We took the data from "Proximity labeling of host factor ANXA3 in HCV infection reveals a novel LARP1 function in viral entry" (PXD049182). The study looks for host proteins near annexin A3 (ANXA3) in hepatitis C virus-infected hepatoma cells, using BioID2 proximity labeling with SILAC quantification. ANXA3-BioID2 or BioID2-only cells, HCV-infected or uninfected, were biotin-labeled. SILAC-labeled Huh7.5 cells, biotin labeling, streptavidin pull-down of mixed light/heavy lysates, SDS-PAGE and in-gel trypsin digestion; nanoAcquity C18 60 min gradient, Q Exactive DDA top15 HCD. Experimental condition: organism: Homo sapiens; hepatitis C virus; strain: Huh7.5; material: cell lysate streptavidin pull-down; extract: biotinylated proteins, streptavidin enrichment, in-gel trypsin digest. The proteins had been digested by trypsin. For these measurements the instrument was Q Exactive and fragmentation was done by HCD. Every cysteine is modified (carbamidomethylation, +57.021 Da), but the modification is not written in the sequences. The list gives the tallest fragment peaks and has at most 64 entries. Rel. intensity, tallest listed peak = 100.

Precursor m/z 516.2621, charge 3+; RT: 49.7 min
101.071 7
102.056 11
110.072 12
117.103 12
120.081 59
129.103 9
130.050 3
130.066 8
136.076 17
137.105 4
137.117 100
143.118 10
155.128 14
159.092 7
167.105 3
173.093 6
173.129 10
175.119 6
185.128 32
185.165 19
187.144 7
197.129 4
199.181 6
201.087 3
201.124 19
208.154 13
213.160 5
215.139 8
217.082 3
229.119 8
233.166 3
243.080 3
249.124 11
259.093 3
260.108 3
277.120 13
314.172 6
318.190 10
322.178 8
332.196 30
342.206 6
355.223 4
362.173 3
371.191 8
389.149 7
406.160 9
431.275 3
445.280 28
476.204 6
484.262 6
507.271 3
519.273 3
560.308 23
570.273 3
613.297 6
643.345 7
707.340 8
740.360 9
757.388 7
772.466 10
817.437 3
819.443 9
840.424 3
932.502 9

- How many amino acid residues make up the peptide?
  It has 12 residues.

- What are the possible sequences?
  AK(+8.01)FEELNM(+15.99)DLFR(+10.01) (prob. 0.99)

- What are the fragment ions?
  102.056,immonium E
120.081,immonium F
185.128,y1
208.154,b2
332.196,y2
355.223,b3
406.160,int FEE
445.280,y3
484.262,b4
560.308,y4
643.345,y5-CH4SO
707.340,y5
757.388,y6-CH4SO

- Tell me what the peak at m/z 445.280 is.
  m/z 445.280: y3, the last 3 residues (LFR), charge 1+.

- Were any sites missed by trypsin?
  Missed cleavages: none.

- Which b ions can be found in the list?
  b2, b3 and b4.